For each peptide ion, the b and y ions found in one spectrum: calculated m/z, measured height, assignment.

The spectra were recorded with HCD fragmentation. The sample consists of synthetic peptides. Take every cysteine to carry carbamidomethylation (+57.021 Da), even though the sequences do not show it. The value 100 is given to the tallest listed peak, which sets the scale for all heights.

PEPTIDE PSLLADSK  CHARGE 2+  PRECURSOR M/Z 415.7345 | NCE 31
147.113;100 y1
185.092;31 b2
234.145;64 y2
298.176;24 b3
323.692;1 y6++
349.172;9 y3
411.260;5 b4
420.209;20 y4
482.297;4 b5
533.293;21 y5
597.324;12 b6
646.377;41 y6
733.409;53 y7

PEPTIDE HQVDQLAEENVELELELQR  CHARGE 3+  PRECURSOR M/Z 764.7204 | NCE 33
175.119;100 y1
266.125;27 b2
361.185;15 b6++
416.262;25 y3
461.225;53 b8++
480.220;17 b4
545.304;46 y4
608.279;26 b5
658.388;40 y5
721.363;46 b6
787.431;48 y6
792.400;59 b7
900.515;53 y7
921.442;34 b8
1029.557;59 y8
1050.485;30 b9
1164.528;20 b10

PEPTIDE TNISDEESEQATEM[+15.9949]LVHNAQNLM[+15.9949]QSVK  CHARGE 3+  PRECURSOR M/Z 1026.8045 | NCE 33
147.113;5 y1
216.098;100 b2
246.181;2 y2
329.182;9 b3
333.213;7 y3
416.214;4 b4
461.272;5 y4
531.241;1 b5
608.307;5 y5
643.320;3 y11++
660.284;1 b6
721.391;2 y6
749.396;1 y13++
835.434;3 y7
937.959;2 y16++
963.493;4 y8
973.477;6 y17++
1034.530;6 y9
1037.506;3 y18++
1102.028;1 y19++
1145.544;4 y20++
1148.573;9 y10
1285.632;14 y11
1332.100;3 y23++
1375.616;5 y24++
1384.700;3 y12
1497.784;2 y13

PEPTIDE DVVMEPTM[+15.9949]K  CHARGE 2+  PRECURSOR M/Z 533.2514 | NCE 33
147.113;91 y1
215.103;100 b2
294.148;23 y2
314.171;31 b3
395.196;9 y3
426.204;3 y7++
492.249;92 y4
621.291;34 y5
752.332;57 y6
851.400;35 y7

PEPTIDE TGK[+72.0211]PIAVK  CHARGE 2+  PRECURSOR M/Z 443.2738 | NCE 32
147.113;25 y1
159.076;16 b2
246.181;8 y2
264.181;1 y5++
317.218;18 y3
320.687;1 b6++
359.193;44 b3
364.239;13 y6++
392.750;3 y7++
430.302;4 y4
456.245;1 b4
527.355;100 y5
569.329;2 b5
640.366;3 b6
727.471;14 y6
739.435;1 b7
784.493;18 y7

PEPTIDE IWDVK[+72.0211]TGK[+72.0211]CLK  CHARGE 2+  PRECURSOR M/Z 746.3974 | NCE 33
147.113;100 y1
260.197;26 y2
300.171;48 b2
415.198;74 b3

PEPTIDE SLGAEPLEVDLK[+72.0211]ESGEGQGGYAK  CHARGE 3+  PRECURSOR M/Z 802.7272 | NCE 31
147.113;68 y1
201.123;77 b2
218.150;71 y2
258.145;71 b3
329.182;43 b4
340.672;3 y7++
381.213;20 y3
433.704;8 y9++
438.235;19 y4
477.220;25 y10++
495.256;79 y5
555.277;26 b6
623.315;49 y6
641.799;3 y12++
668.361;43 b7
680.336;94 y7
698.341;13 y13++
797.404;27 b8
809.379;20 y8
866.400;92 y9
896.472;31 b9
953.432;97 y10
956.463;12 b18++
974.979;8 y18++
1011.499;21 b10
1013.484;10 b20++
1039.500;5 y19++
1082.475;100 y11
1095.016;6 b21++
1103.529;8 y21++
1124.583;43 b11
1130.534;4 b22++
1282.591;22 y12
1324.699;31 b12
1395.675;5 y13
1510.702;1 y14
1738.813;2 y16

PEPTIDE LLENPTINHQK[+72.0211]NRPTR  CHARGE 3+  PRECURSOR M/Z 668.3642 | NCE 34
175.119;10 y1
227.175;24 b2
356.218;5 b3
373.219;5 y3
422.243;1 y6++
470.261;1 b4
486.273;2 y7++
529.320;1 y4
554.802;6 y8++
611.824;11 y9++
643.363;1 y5
668.361;15 b6
668.366;15 y10++
718.889;13 y11++
737.886;2 b12++
767.416;100 y12++
815.937;11 b13++
824.437;54 y13++
888.959;74 y14++
945.501;17 y15++

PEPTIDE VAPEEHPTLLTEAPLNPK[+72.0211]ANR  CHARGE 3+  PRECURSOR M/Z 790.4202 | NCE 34
171.113;10 b2
175.119;7 y1
268.166;1 b3
289.162;4 y2
329.188;11 y5++
360.199;6 y3
386.209;3 y6++
491.277;14 y8++
526.251;1 b5
526.796;3 y9++
560.315;2 y4
657.368;58 y5
663.310;10 b6
760.362;1 b7
771.411;42 y6
861.410;2 b8
884.495;15 y7
974.494;9 b9
981.548;100 y8
1052.585;15 y9
1087.578;10 b10
1100.074;5 y19++
1181.627;9 y10
1188.626;3 b11
1282.675;6 y11
1317.668;8 b12
1388.706;15 b13
1395.759;2 y12
1706.944;3 y15

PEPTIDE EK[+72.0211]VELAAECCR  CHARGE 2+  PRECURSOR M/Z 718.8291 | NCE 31
175.119;100 y1
330.166;54 b2
348.134;2 y5++
429.234;31 b3
551.758;5 b9++
554.250;1 y9++
558.277;3 b4
654.308;56 y10++
671.361;1 b5
742.398;2 b6
766.297;1 y6
813.435;2 b7
942.478;1 b8
1008.424;5 y8
1102.509;4 b9
1307.608;2 y10

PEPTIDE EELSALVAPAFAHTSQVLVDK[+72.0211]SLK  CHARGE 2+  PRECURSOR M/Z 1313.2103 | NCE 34
147.113;36 y1
259.092;99 b2
347.229;42 y3
372.177;63 b3
459.209;22 b4
530.246;84 b5
547.345;62 y4
643.330;61 b6
662.372;74 y5
742.398;24 b7
761.440;40 y6
874.524;58 y7
906.996;31 y16++
942.515;21 y17++
973.593;21 y8
1101.651;12 y9
1188.683;76 y10
1289.731;53 y11
1426.790;55 y12
1497.827;35 y13
1644.896;16 y14
1812.985;100 y16
1884.023;46 y17